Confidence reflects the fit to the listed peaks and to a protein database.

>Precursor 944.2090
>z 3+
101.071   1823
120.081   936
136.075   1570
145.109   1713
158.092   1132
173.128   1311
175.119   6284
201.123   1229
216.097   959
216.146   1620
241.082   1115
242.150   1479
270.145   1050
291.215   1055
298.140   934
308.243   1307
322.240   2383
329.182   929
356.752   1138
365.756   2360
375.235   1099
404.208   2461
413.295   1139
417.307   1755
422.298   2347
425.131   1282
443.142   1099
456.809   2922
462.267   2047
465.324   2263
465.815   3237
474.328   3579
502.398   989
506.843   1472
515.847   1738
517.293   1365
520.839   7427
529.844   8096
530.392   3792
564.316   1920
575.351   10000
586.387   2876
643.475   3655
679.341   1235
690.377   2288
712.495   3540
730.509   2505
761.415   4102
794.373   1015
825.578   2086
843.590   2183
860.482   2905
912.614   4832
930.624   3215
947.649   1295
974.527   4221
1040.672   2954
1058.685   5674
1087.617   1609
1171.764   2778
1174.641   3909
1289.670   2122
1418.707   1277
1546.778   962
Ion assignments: 175.12 [y1] | 375.24 [y3] | 462.27 [y4] | 575.35 [y5] | 690.38 [y6] | 761.42 [y7] | 860.48 [y8] | 974.53 [y9] | 1087.62 [y10] | 1174.64 [y11] | 1289.67 [y12] | 1418.71 [y13] | 1546.78 [y14] | 417.31 [b1] | 530.39 [b2] | 643.48 [b3] | 322.24 [b3^2] | 730.51 [b4] | 365.76 [b4^2] | 843.59 [b5] | 422.30 [b5^2] | 930.62 [b6] | 465.82 [b6^2] | 1058.69 [b7] | 529.84 [b7^2] | 1171.76 [b8] | 586.39 [b8^2] | 158.09 [y1-NH3] | 712.50 [b4-H2O] | 356.75 [b4-H2O^2] | 825.58 [b5-H2O] | 413.30 [b5-H2O^2] | 912.61 [b6-H2O] | 456.81 [b6-H2O^2] | 1040.67 [b7-H2O] | 520.84 [b7-H2O^2] | 502.40 [a2] | 173.13 [IS-CO internal] | 201.12 [IS internal] | 216.10 [SQ internal] | 242.15 [QL internal] | 329.18 [LSQ internal] | 101.07 [imm Q] | 145.11 [intact tag]
ID: [+144.1021]-K[+144.1021]IISLSQLLQEDSLNVADLSSLR
Match confidence: confident, 99%
Modified residues: an iTRAQ 4-plex tag on the N-terminus and an iTRAQ 4-plex tag on K1
Precursor mass error: -0.1 ppm
Explained intensity: 81%
Cleavages seen: 21 of 22
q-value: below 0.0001
Source protein: Proteasome activator complex subunit 2 (Psme2, P97372)
Protein's organism: Mus musculus
Measured neutral mass: 2829.605 Da
Stretches of unproven order: S21-L22

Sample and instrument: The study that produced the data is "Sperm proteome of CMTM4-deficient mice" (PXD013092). The origin of the sample is Mus musculus. Sample details: material: sperm; itraq mix: Cmtm4 knockout and wild type. Enzyme used for proteolysis: trypsin. The measurements were made on Q Exactive.